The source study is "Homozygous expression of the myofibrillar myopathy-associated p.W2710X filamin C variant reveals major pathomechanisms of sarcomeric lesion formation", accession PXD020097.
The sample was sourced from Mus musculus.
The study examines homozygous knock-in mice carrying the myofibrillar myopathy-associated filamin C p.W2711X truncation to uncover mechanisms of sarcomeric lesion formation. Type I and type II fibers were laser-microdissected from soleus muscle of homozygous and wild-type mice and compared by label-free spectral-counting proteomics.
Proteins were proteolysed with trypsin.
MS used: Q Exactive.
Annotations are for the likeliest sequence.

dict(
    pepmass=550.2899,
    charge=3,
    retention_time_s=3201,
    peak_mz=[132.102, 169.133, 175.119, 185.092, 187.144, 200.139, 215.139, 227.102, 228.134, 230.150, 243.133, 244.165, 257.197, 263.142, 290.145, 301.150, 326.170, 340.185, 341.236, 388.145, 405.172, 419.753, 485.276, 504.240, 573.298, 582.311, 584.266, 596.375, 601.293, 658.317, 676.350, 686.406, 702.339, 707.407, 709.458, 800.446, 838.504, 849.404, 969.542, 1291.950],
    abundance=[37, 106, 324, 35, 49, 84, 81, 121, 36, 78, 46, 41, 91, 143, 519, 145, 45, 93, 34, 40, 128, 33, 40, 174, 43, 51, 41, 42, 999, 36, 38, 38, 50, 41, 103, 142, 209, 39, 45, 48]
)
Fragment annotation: y1 (175.119); y2 (290.145); y3 (405.172); y4 (504.240); y5 (601.293); y5 2+ (301.150); y6 (702.339); y7 (849.404); b2 (230.150); b6 (686.406); b7 (800.446); y3-NH3 (388.145); y5-NH3 (584.266); internal-TL-CO (187.144); internal-LN-CO (200.139); internal-TL (215.139); internal-LN (228.134); internal-IE (243.133)
Interpretation: TKIETLNFTPVDDR (0.99)
Calculated mass: 1647.8468 Da
Mass error: +0.6 ppm
Explained intensity: 67%
Backbone bonds with an ion: 9 of 13
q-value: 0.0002
Protein's organism: Mus musculus
Precursor neutral mass: 1647.848 Da